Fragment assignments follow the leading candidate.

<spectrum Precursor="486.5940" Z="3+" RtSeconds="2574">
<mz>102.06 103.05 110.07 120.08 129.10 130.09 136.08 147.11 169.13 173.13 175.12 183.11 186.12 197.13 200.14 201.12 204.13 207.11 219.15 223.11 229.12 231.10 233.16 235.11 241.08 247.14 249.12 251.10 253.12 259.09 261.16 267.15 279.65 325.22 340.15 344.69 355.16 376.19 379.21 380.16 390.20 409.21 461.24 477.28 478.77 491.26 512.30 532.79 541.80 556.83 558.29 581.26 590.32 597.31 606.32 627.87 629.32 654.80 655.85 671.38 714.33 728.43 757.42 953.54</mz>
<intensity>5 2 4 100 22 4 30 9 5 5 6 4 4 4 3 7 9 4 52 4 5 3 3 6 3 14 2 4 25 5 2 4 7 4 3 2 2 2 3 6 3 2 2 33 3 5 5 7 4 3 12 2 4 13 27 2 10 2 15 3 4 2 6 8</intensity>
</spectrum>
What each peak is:
| m/z | ion |
|---|---|
| 102.06 | imm(E) |
| 120.08 | imm(F) |
| 129.10 | y(1)-H2O |
| 130.09 | y(1)-NH3 |
| 147.11 | y(1) |
| 169.13 | int PV-CO |
| 186.12 | y(2)-H2O |
| 197.13 | int PV |
| 200.14 | int KA |
| 201.12 | int VE-CO |
| 204.13 | y(2) |
| 219.15 | a(2) |
| 229.12 | int VE |
| 231.10 | int EE-CO |
| 241.08 | int EE-H2O |
| 247.14 | b(2) |
| 259.09 | int EE |
| 279.65 | y(6)²⁺ |
| 325.22 | int PVK |
| 355.16 | int PAGE |
| 376.19 | b(3) |
| 379.21 | y(8)²⁺ |
| 390.20 | y(4) |
| 461.24 | y(5) |
| 477.28 | y(10)²⁺ |
| 532.79 | y(11)-H2O²⁺ |
| 541.80 | y(11)²⁺ |
| 558.29 | y(6) |
| 597.31 | y(12)-H2O²⁺ |
| 606.32 | y(12)²⁺ |
| 629.32 | y(7) |
| 655.85 | y(13)²⁺ |
| 757.42 | y(8) |
| 953.54 | y(10) |
Sequence: FVEEPVKAPAGEGK (0.99)
Theoretical neutral mass: 1456.7562 Da
Precursor error: +2.7 ppm
Share of listed intensity explained: 73%
Cleavages seen: 11 of 13
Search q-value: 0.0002
Organism: Pristionchus pacificus
Residues whose order the peaks leave open: P5-V6, G11-E12

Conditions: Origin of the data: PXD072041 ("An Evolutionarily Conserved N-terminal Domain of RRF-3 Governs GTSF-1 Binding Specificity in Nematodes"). Species in the dataset: Caenorhabditis briggsae and Pristionchus pacificus. Sample conditions: material: whole animals (gravid adults); genotype: wild type; treatment: IgG control (rabbit IgG); time: adult; extract: immunoprecipitation. Digested with trypsin. Run on Q Exactive Plus, fragmented with HCD.